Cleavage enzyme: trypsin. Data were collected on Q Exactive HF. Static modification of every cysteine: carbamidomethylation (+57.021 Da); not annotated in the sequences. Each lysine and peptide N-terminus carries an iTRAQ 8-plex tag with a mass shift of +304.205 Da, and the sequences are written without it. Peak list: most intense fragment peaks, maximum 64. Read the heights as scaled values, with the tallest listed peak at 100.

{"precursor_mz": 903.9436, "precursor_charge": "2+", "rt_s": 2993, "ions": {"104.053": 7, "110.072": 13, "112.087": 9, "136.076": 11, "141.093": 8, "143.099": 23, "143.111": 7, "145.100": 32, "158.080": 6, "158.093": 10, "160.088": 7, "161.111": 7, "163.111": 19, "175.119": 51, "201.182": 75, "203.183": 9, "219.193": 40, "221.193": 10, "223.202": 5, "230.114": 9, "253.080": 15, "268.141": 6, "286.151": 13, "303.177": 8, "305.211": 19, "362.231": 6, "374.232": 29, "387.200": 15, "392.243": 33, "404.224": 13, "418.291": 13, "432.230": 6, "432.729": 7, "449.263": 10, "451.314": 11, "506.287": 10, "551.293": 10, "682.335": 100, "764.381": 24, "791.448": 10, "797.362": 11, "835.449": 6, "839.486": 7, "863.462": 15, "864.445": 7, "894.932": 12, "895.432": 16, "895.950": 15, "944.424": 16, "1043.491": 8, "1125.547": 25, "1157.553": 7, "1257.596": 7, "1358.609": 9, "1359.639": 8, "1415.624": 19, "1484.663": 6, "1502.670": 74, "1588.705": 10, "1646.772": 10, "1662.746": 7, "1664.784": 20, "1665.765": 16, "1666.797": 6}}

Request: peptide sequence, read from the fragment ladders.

The precursor ion at m/z 903.9436 carries charge 2+, so its neutral mass is 1805.873 Da.

In the y series, reading runs from the C-terminus and begins at water plus a proton (19.018):
y1 175.119: +156.101 = R
y2 303.177: +128.058 = Q
y3 404.224: +101.047 = T
y4 551.293: +147.069 = F
y5 682.335: +131.042 = M
y6 797.362: +115.027 = D
y7 944.424: +147.062 = F
y8 1043.491: +99.067 = V
y9 1157.553: +114.062 = N
y? 1358.609: +201.056 = a gap that may be N + S (this step gives no order)
y? 1415.624: +57.015 = G
What is left from the last y ion to MH+: 391.26 = S with the terminal +304.21

Here is the b series, read from the N-terminus and starting from a proton (1.007):
b1 392.243: +391.236 = S with the terminal +304.21
b2 449.263: +57.020 = G
b3 506.287: +57.024 = G
b? 764.381: +258.094 = maybe E + E
b? 863.462: +99.081 = V
b? 1125.547: +262.085 = a gap that may be D + F, or M + M (this step gives no order)

b 506.287 plus y 1157.553 differs from the neutral mass plus two protons by 144.05 = a gap that may be G + S (this step gives no order)

These steps get as far as SGG[144.05]NVFDMFTQR, leaving the gaps open.

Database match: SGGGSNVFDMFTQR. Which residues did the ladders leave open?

- GS: calculated 144.053, observed 144.05
The peptide's calculated mass is 1805.867 Da.

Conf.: 99%
Fragment ions:
m/z 175.119: y(1)
m/z 303.177: y(2)
m/z 404.224: y(3)
m/z 551.293: y(4)
m/z 682.335: y(5)
m/z 797.362: y(6)
m/z 944.424: y(7)
m/z 1043.491: y(8)
m/z 1157.553: y(9)
m/z 1358.609: y(12)
m/z 1415.624: y(13)
m/z 392.243: b(1)
m/z 449.263: b(2)
m/z 506.287: b(3)
m/z 764.381: b(6)
m/z 863.462: b(7)
m/z 1125.547: b(9)
m/z 158.093: y(1)-NH3
m/z 286.151: y(2)-NH3
m/z 387.200: y(3)-NH3
m/z 894.932: precursor-H2O 2+
m/z 895.432: precursor-NH3 2+
m/z 230.114: internal TQ
m/z 104.053: imm M
m/z 112.087: imm R-NH3
m/z 305.211: whole tag